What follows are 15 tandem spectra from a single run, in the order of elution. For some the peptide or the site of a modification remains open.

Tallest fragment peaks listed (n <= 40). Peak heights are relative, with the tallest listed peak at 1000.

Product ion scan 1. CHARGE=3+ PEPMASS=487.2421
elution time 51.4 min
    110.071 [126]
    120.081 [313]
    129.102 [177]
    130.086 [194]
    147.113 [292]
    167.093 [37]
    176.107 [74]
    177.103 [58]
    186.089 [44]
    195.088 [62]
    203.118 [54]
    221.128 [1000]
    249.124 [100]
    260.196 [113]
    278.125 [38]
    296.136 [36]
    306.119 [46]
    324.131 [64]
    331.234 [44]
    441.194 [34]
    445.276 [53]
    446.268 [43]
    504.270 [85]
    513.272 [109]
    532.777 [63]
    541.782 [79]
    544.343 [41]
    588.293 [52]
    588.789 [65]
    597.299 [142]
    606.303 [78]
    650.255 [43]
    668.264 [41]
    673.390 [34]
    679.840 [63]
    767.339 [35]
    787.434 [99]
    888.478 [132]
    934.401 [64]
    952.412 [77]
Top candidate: TFQ(deam)GHTNEVNAIK 99%
Calculated monoisotopic mass: 1458.7103 Da
Interpreted peaks:
  110.071 imm(H)
  120.081 imm(F)
  129.102 y1-H2O
  130.086 y1-NH3
  147.113 y1
  167.093 int(GH-CO)
  195.088 int(GH)
  221.128 a2
  249.124 b2
  260.196 y2
  278.125 int(GHT-H2O)
  296.136 int(GHT)
  324.131 int(Q(deam)GH)
  331.234 y3
  445.276 y4
  504.270 y9-H2O^2+
  513.272 y9^2+
  532.777 y10-H2O^2+
  541.782 y10^2+
  544.343 y5
  597.299 y11-H2O^2+
  606.303 y11^2+
  673.390 y6
  679.840 y12^2+
  787.434 y7
  888.478 y8

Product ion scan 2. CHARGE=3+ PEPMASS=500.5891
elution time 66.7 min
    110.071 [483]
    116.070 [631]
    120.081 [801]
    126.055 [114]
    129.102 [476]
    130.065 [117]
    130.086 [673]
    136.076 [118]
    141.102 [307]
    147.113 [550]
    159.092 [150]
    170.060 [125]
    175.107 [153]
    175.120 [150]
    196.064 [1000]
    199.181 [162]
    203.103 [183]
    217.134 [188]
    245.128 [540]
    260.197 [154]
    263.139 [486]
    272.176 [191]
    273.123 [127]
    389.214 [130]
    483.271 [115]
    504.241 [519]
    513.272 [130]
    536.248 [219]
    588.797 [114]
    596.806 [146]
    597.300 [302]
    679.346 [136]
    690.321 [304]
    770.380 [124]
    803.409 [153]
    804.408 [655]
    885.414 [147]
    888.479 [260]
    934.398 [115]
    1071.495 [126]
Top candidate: TTIIWDAH(cam)TGEAK 30% or TTIIWDAHTGE(cam)AK 10%
Interpreted peaks for the leading candidate:
  110.071 imm(H)
  129.102 y1-H2O
  130.086 y1-NH3
  147.113 y1
  159.092 imm(W)
  175.107 a2
  203.103 b2
  536.248 y9^2+
  770.380 y7
  885.414 y8
  1071.495 y9

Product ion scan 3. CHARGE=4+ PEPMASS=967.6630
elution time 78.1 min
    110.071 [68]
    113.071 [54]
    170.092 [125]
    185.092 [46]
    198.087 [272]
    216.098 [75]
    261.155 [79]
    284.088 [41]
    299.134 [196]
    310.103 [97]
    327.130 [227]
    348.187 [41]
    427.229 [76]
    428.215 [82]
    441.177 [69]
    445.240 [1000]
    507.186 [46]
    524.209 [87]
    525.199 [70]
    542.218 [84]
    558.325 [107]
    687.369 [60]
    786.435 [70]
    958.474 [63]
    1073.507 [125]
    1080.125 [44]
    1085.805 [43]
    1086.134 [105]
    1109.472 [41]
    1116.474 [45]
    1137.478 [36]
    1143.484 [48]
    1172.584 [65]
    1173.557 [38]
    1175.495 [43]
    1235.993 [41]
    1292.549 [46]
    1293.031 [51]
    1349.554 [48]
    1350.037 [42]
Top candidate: (carb)-NGENTANGEENGAHTIANNHTDMMEVDGDVEIPSNK 25%
Interpreted peaks:
  110.071 imm(H)
  185.092 int(PS)
  198.087 int(NT-H2O)
  216.098 int(NT)
  261.155 y2
  299.134 int(PSN)
  348.187 y3
  427.229 y4-H2O
  428.215 y4-NH3
  445.240 y4
  558.325 y5
  687.369 y6
  786.435 y7
  958.474 y9
  1073.507 y10
  1080.125 y30^3+
  1137.478 y32^3+
  1172.584 y11
  1175.495 y33^3+

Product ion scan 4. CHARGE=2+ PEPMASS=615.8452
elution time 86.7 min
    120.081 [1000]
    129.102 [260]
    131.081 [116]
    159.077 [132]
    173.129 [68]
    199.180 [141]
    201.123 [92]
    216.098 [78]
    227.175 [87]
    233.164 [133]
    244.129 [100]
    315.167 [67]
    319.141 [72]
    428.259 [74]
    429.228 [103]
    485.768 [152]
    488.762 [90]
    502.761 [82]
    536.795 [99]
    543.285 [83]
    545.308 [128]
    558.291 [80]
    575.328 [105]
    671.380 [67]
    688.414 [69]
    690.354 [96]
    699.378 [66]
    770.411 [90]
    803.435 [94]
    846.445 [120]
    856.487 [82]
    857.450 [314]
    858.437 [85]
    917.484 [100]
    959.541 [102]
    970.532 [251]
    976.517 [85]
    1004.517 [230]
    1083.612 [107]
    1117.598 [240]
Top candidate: KGNFILSAGVD(-h2o)K 30% or KGNFILS(-h2o)AGVDK 5%
Interpreted peaks for the leading candidate:
  120.081 imm(F)
  129.102 y1-H2O
  216.098 int(SAG)
  244.129 y2
  315.167 int(SAGV)
  319.141 int(GNF)
  429.228 b4-H2O
  485.768 b10-NH3^2+
  543.285 b5-NH3
  558.291 y6
  671.380 y7
  970.532 b10-NH3

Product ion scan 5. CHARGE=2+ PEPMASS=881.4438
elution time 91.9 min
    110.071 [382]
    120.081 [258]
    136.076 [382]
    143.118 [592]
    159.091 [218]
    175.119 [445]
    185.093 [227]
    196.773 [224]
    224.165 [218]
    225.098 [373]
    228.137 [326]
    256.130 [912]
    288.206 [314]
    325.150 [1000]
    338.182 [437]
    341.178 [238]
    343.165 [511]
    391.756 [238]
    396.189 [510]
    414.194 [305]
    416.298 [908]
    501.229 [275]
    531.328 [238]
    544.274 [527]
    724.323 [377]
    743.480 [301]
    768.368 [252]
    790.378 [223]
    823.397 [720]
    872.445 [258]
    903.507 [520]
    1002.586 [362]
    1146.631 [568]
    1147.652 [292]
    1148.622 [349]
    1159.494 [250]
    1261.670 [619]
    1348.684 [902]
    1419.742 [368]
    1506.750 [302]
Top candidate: (fo)-VGASASDGSVC(cam)VLDLRK 90%
Calculated monoisotopic mass: 1760.8727 Da
Interpreted peaks:
  185.093 b2
  228.137 a3
  256.130 b3
  325.150 b4-H2O
  343.165 b4
  396.189 b5-H2O
  414.194 b5
  416.298 y3
  501.229 b6
  531.328 y4
  743.480 y6
  872.445 precursor-H2O^2+
  903.507 y7
  1002.586 y8
  1146.631 y10
  1261.670 y11
  1348.684 y12
  1419.742 y13
  1506.750 y14

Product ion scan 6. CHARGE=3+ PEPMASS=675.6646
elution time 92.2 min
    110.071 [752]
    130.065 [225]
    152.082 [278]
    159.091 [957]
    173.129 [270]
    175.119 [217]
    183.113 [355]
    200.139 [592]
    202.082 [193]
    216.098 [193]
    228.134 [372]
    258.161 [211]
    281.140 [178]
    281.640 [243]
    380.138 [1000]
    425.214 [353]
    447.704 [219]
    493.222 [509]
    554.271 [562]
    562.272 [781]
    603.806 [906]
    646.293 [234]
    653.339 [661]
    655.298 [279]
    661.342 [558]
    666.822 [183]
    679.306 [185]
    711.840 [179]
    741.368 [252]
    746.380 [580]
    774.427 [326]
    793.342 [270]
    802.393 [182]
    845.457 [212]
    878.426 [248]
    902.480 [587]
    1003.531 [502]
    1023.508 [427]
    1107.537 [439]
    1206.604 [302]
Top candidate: C(pyrocam)VHIWNTQTGALVHSYR 70%
Interpreted peaks:
  110.071 imm(H)
  159.091 imm(W)
  175.119 y1
  216.098 int(NT)
  281.640 y4^2+
  380.138 b3
  425.214 y3
  447.704 b7^2+
  493.222 b4
  562.272 y4
  661.342 y5
  679.306 b5
  774.427 y6
  793.342 b6
  845.457 y7
  902.480 y8
  1003.531 y9

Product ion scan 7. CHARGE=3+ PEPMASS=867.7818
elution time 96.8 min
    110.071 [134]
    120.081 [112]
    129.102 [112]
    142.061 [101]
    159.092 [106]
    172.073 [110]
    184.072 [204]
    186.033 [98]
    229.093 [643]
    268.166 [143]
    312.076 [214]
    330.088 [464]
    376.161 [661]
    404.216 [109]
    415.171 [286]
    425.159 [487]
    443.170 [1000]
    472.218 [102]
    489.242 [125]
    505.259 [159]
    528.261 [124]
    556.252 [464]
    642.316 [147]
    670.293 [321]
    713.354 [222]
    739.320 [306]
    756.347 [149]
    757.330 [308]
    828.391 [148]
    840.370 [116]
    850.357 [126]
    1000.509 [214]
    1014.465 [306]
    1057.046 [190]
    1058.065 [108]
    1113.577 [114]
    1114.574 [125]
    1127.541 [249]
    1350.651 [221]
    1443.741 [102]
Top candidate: (cam)-GNFILSAGVDKTTIIWDAHTGEAK 30%
Interpreted peaks:
  110.071 imm(H)
  120.081 imm(F)
  129.102 y1-H2O
  159.092 imm(W)
  229.093 b2
  376.161 b3
  404.216 y4
  472.218 b4-NH3
  489.242 b4
  505.259 y5
  642.316 y6
  713.354 y7
  828.391 y8
  1000.509 y19^2+
  1014.465 y9
  1057.046 y20^2+
  1113.577 y21^2+
  1127.541 y10

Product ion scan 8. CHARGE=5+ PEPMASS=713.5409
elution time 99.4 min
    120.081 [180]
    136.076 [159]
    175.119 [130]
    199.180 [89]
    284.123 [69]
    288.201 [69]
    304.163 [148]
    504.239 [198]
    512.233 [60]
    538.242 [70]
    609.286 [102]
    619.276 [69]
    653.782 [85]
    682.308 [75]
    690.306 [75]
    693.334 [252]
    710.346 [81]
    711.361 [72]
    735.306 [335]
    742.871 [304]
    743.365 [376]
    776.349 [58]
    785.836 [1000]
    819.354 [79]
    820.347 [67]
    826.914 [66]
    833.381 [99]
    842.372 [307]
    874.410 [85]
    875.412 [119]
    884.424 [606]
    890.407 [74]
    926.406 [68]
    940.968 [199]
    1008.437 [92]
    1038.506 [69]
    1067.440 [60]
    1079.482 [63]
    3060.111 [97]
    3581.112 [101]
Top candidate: (+26)-M(ox)LNHAPSVQIHDVPADLLTYDRTDEADAEER 75%
Interpreted peaks:
  136.076 imm(Y)
  175.119 y1
  284.123 int(PAD)
  304.163 y2
  504.239 y4
  538.242 b4
  609.286 b5
  619.276 y5
  653.782 y11^2+
  690.306 y6
  693.334 b12^2+
  735.306 y12^2+
  742.871 b13^2+
  776.349 b7-NH3
  785.836 y13^2+
  819.354 y7
  826.914 b15^2+
  833.381 y14-H2O^2+
  842.372 y14^2+
  874.410 b8-H2O
  875.412 b8-NH3
  884.424 b16^2+
  890.407 y15-NH3^2+
  940.968 b17^2+

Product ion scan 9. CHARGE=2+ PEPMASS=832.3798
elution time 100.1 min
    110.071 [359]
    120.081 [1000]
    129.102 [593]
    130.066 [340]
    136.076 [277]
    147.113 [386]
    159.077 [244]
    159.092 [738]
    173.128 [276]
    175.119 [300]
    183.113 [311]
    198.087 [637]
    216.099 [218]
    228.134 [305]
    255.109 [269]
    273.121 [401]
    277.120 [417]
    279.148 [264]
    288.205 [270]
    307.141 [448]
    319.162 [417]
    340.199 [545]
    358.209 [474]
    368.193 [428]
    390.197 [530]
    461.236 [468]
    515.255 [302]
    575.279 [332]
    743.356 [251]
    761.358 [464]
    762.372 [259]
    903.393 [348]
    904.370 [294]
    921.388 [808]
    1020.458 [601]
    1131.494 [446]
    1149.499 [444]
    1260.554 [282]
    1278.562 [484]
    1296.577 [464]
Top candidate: unknown

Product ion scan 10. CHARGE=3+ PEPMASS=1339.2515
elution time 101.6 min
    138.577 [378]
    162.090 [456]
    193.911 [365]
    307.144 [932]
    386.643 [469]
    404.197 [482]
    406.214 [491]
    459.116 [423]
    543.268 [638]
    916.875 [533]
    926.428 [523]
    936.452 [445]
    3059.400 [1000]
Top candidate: QQFPFHSAPALDVDWQSNNTFASC(cam)STDM(ox)C(cam)IHVC(cam)K picked at isotope +1 50%
Interpreted peaks:
  307.144 y2
  404.197 b3
  406.214 y3
  543.268 y4
  916.875 y15^2+
  926.428 b8-NH3

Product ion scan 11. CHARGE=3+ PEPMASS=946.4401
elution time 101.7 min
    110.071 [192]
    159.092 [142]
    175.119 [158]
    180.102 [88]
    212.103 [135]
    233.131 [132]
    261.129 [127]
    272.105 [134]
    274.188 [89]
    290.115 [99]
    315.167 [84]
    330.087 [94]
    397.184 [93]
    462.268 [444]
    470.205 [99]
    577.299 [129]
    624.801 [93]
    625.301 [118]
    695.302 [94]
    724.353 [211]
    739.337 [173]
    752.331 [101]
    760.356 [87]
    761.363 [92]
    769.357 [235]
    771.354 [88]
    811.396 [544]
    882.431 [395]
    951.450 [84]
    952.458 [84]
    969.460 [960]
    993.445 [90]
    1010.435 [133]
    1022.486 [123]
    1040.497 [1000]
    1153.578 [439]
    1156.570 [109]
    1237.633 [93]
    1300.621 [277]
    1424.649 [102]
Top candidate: W(ox)SPTGPGTNNPNANLM(ox)LASASFDSTVR 40%
Interpreted peaks:
  159.092 imm(W)
  175.119 y1
  212.103 int(NP)
  233.131 int(LM(ox)-CO)
  261.129 int(LM(ox))
  272.105 b2-H2O
  274.188 y2
  290.115 b2
  397.184 int(NPNA)
  462.268 y4
  470.205 b4-H2O
  577.299 y5
  724.353 y6
  811.396 y7
  882.431 y8
  951.450 y9-H2O
  952.458 y9-H2O 13C
  969.460 y9
  1010.435 b10-H2O
  1022.486 y10-H2O
  1040.497 y10
  1153.578 y11
  1300.621 y12

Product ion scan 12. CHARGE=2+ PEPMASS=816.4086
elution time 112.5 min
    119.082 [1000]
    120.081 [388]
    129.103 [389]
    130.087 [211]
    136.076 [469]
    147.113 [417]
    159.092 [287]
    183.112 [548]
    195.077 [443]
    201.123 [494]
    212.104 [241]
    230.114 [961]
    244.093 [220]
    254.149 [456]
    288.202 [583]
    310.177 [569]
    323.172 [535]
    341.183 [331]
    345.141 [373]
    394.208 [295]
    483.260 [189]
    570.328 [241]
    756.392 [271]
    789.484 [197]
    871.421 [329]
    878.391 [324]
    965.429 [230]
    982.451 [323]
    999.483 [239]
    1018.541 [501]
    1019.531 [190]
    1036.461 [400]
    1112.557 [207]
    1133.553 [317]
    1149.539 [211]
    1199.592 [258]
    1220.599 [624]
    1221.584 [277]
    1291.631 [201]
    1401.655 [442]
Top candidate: (+26)-VGASASDGSVC(cam)VLDLR 40%
Interpreted peaks:
  183.112 b2
  212.104 int(ASA-H2O)
  230.114 int(ASA)
  254.149 b3
  288.202 y2
  323.172 b4-H2O
  341.183 b4
  394.208 b5-H2O
  1018.541 y9
  1133.553 y10
  1220.599 y11
  1291.631 y12

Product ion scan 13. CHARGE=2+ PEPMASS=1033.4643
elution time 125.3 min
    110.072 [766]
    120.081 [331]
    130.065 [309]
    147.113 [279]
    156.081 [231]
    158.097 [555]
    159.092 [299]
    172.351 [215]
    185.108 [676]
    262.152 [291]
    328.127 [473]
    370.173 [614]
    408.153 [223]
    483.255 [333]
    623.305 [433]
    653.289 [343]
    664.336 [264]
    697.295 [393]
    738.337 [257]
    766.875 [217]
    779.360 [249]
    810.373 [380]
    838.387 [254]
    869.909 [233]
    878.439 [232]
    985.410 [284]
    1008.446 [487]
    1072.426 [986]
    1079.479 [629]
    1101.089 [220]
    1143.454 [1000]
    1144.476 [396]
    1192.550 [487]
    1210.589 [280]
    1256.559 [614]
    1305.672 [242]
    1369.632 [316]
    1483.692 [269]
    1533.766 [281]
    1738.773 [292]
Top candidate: (+26)-WDPTGNLLASC(cam)SDDM(ox)TLK 85%
Calculated monoisotopic mass: 2064.9132 Da
Interpreted peaks:
  147.113 y1
  159.092 imm(W)
  185.108 a1
  328.127 b2
  370.173 int(PTGN)
  483.255 int(PTGNL)
  623.305 y5
  697.295 b6
  738.337 y6
  810.373 b7
  869.909 y16^2+
  985.410 y8
  1072.426 y9
  1143.454 y10
  1192.550 y11-CH4SO
  1256.559 y11
  1369.632 y12
  1483.692 y13
  1738.773 y16

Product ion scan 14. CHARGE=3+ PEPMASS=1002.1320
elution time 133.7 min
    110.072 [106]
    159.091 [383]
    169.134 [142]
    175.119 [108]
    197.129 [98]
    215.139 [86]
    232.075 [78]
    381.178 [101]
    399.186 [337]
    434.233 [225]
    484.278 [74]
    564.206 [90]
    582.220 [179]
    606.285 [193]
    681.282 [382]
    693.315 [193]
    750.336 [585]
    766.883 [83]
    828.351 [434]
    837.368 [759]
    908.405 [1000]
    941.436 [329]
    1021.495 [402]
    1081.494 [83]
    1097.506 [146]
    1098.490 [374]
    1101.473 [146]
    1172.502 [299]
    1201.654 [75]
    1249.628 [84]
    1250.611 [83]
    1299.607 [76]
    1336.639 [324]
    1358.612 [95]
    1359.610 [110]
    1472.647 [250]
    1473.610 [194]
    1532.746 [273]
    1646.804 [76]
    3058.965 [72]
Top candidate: (ac)-GHESEVFIC(cam)AWNPVSDLLASGSGDSTAR 85%
Calculated monoisotopic mass: 3003.3669 Da
Interpreted peaks:
  110.072 imm(H)
  159.091 imm(W)
  169.134 int(PV-CO)
  175.119 y1
  197.129 int(PV)
  232.075 int(C(cam)A)
  399.186 int(PVSD)
  434.233 y4
  564.206 b5-H2O
  582.220 b5
  606.285 y6
  681.282 b6
  693.315 y7
  750.336 y8
  766.883 y16^2+
  828.351 b7
  837.368 y9
  908.405 y10
  941.436 b8
  1021.495 y11
  1101.473 b9
  1172.502 b10
  1336.639 y14
  1472.647 b12
  1532.746 y16
  1646.804 y17

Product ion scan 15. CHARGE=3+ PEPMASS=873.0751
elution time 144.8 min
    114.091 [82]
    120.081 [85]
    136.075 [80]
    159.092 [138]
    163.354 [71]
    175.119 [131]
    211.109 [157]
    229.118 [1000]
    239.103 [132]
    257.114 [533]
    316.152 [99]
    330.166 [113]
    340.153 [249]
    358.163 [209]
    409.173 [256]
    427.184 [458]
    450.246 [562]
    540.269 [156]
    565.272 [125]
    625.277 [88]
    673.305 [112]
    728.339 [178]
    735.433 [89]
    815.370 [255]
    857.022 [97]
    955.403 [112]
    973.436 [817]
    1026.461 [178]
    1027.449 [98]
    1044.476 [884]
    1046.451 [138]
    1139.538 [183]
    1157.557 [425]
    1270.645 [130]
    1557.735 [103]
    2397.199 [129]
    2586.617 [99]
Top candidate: (ac)-DVTSLDWNSEGTLLATGSYDGFAR 90%
Calculated monoisotopic mass: 2616.1980 Da
Interpreted peaks:
  120.081 imm(F)
  136.075 imm(Y)
  159.092 imm(W)
  175.119 y1
  229.118 a2
  239.103 b2-H2O
  257.114 b2
  316.152 int(SLD)
  330.166 a3
  340.153 b3-H2O
  358.163 b3
  409.173 int(TGSY)
  427.184 b4-H2O
  450.246 y4
  540.269 b5-H2O
  565.272 y5
  673.305 b6
  728.339 y6
  815.370 y7
  973.436 b8
  1026.461 y10-H2O
  1027.449 y10-NH3
  1044.476 y10
  1139.538 y11-H2O
  1157.557 y11
  1270.645 y12

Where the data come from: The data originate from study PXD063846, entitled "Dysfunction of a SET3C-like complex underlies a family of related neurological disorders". In terms of species, the sample is from Mus musculus. Recorded for this sample: strain: Flp-In T-REx 293; material: cells; genotype: TBLR1 knockout; treatment: bait: wild-type TBLR1-mCherry. The protease used was trypsin. The data were collected using HCD fragmentation.